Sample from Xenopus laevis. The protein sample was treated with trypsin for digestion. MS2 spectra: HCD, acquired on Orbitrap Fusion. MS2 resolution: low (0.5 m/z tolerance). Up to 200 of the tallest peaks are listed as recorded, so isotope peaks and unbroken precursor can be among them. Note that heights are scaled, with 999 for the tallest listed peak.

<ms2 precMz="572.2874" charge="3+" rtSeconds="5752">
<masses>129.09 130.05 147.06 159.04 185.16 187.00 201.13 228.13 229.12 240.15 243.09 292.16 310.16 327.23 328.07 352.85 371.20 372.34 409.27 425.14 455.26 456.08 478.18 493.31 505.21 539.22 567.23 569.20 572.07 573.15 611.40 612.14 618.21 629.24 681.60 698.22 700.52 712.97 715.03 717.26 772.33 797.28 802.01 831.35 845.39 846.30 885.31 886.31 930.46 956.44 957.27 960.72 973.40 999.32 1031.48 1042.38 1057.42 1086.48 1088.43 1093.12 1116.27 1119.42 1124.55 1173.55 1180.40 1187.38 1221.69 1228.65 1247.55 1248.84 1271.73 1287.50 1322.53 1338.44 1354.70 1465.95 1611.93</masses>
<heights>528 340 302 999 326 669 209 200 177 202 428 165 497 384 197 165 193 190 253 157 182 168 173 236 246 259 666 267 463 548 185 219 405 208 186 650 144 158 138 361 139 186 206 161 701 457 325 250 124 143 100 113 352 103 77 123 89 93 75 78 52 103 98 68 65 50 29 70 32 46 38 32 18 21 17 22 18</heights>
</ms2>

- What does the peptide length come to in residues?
  Residue count: 16.

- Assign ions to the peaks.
  147.06  y1
310.16  y2
409.27  y3
567.23  y5
698.22  y6
845.39  y7
973.40  y8
1086.48  y9
1173.55  y10
187.00  b2
629.24  b7
129.09  y1-H2O
292.16  y2-H2O
956.44  y8-NH3
478.18  y8-H2O^2+
612.14  b7-NH3
159.04  a2
846.30  y7 iso1
957.27  y8-NH3 iso1

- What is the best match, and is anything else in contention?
  DAAGNLSIQFMGTVYK (confidence 0.99)

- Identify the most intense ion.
  You are looking at a2 at m/z 159.04, which corresponds to the first 2 residues (DA), charge 1+, minus CO.